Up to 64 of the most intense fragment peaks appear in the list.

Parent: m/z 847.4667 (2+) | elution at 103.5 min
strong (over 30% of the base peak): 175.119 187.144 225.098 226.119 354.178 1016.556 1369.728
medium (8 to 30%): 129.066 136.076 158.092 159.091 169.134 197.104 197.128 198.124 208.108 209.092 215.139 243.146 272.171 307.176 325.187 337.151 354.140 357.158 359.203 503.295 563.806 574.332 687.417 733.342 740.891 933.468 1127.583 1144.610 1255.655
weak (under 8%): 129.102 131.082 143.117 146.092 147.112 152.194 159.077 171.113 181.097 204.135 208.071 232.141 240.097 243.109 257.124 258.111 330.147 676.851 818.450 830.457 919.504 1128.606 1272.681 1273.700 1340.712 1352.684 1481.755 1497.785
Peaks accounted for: 175.119 [y1 +R] | 503.295 [y5] | 574.332 [y6 +A] | 687.417 [y7 +L] | 818.450 [y8 +M] | 919.504 [y9 +T] | 1016.556 [y10 +P] | 1144.610 [y11 +Q] | 1272.681 [y12 +Q] | 1369.728 [y13 +P] | 1497.785 [y14 +Q] | 197.128 [b2 +VP] | 325.187 [b3 +Q] | 158.092 [y1-NH3] | 1127.583 [y11-NH3] | 563.806 [y11-H2O++] | 1255.655 [y12-NH3] | 676.851 [y13-NH3++] | 307.176 [b3-H2O] | 169.134 [a2] | 129.066 [internal AG] | 131.082 [internal GT-CO] | 143.117 [internal GI-CO] | 159.077 [internal GT] | 171.113 [internal GI] | 198.124 [internal PQ-CO] | 226.119 [internal PQ] | 257.124 [internal QQ] | 330.147 [internal PTM] | 354.178 [internal QPQ]
Ranked matches:
1) VPQPQQPTMLAGTGIR, 99%
Calculated monoisotopic mass: 1692.8981 Da
Share of listed intensity explained: 61%
Organism: Chlamydomonas reinhardtii
Neutral mass: 1692.919 Da

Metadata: The sample under study is from Chlamydomonas reinhardtii. Sample details: strain: M32; genotype: wild type; material: isolated cilia. Protease for the digest: trypsin. The measurements used Q Exactive HF as the mass spectrometer and HCD for fragmentation.